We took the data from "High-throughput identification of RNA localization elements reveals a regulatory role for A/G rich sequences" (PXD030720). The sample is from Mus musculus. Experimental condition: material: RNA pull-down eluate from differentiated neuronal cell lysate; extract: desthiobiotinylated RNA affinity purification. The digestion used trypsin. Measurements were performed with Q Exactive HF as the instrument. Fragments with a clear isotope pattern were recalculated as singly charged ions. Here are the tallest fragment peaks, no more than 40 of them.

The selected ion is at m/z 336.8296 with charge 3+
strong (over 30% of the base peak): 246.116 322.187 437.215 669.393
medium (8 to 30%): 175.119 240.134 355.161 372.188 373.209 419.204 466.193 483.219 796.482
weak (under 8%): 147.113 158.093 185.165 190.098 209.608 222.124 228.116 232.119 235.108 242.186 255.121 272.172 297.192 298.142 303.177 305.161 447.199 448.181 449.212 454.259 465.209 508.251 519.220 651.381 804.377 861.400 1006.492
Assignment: EKDQADFR 99%
Formula: C42H65N13O16
Precursor error: -0.2 ppm
Measured neutral mass: 1007.467 Da
Explained peaks:
mz,ion
158.093,y1-17
175.119,y1
240.134,b2-18
246.116,y4-17^2
305.161,y2-17
322.187,y2
355.161,b3-18
372.188,internal KDQ
419.204,y3-18
437.215,y3
483.219,b4-18
508.251,y4